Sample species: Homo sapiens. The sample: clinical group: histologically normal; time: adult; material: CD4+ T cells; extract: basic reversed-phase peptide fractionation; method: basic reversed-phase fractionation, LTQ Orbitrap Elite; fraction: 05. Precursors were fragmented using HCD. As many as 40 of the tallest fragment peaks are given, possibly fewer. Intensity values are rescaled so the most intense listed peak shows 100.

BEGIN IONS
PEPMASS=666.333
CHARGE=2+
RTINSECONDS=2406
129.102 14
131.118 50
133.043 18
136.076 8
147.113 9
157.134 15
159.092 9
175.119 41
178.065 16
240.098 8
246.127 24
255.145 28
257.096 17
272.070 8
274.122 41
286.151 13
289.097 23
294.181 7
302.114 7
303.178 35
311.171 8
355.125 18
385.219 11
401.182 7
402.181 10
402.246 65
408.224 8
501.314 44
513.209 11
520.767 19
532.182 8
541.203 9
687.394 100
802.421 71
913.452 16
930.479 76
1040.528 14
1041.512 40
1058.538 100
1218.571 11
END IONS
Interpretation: LC(+57.02)QQDWVVQR
Conf.: 99%
Mods: carbamidomethylation on C2 | From protein: RING-box protein 2 (RNF7, Q9UBF6) | Position in protein: 101-110 | Order not shown by the fragments: none
Matched peaks: 175.119 -> y1 +R | 303.178 -> y2 +Q | 402.246 -> y3 +V | 501.314 -> y4 +V | 687.394 -> y5 +W | 802.421 -> y6 +D | 930.479 -> y7 +Q | 1058.538 -> y8 +Q | 1218.571 -> y9 +C(+57.02) | 274.122 -> b2 +LC(+57.02) | 402.181 -> b3 +Q | 286.151 -> y2-NH3 | 385.219 -> y3-NH3 | 913.452 -> y7-NH3 | 1040.528 -> y8-H2O | 1041.512 -> y8-NH3 | 520.767 -> y8-H2O^2 | 513.209 -> b4-NH3 | 246.127 -> a2 | 289.097 -> int(C(+57.02)Q) | 302.114 -> int(DW) | 401.182 -> int(DWV) | 532.182 -> int(C(+57.02)QQD) | 133.043 -> immonium C(cam) | 159.092 -> immonium W